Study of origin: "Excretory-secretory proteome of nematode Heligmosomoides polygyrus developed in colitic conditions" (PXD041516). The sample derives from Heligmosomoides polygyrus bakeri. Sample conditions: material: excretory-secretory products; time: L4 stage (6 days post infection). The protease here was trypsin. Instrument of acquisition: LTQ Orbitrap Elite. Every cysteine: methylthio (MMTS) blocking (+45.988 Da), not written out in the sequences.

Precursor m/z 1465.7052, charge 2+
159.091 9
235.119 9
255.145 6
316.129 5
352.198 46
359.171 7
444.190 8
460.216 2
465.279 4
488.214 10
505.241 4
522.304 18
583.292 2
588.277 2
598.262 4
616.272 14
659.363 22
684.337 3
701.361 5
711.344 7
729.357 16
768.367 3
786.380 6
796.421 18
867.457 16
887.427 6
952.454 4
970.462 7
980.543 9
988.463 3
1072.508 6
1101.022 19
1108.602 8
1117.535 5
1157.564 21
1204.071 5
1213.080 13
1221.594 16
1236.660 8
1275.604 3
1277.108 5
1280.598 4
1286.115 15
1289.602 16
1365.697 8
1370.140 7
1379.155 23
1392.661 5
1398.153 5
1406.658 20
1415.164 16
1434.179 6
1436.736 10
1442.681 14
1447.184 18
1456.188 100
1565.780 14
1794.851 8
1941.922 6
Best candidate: TAWEQLGTTFNDEAQ(+0.98)QQLAHHGLPHV selected as M+1 (good)
Elemental formula: C129H189N37O42
Share of listed intensity explained: 88%
Backbone bonds with an ion: 23 of 25
From protein: GLOBIN domain-containing protein (HPBE_LOCUS8958, A0A183FNA3)
Residues: 151-176
Residues the ladder does not order: T1-A2, N11-D12
What each peak is: 159.091 Imm-W, 235.119 int(PH), 255.145 y2, 316.129 int(WE), 352.198 y3, 359.171 b3, 444.190 int(WEQ), 460.216 a4, 465.279 y4, 488.214 b4, 522.304 y5, 588.277 a5, 598.262 b5-H2O, 616.272 b5, 659.363 y6, 701.361 a6, 711.344 b6-H2O, 729.357 b6, 768.367 b7-H2O, 786.380 b7, 796.421 y7, 867.457 y8, 887.427 b8, 970.462 b9-H2O, 980.543 y9, 1072.508 y19 2+, 1101.022 y20 2+, 1108.602 y10, 1117.535 b10-H2O, 1157.564 y21 2+, 1213.080 y22-NH3 2+, 1221.594 y22 2+, 1236.660 y11, 1277.108 y23-H2O 2+, 1280.598 b23-H2O 2+, 1286.115 y23 2+, 1289.602 b23 2+, 1365.697 y12, 1370.140 y24-H2O 2+, 1379.155 y24 2+, 1398.153 b25-NH3 2+, 1406.658 b25 2+, 1436.736 y13, 1456.188 prec-H2O 2+, 1565.780 y14, 1794.851 y16, 1941.922 y17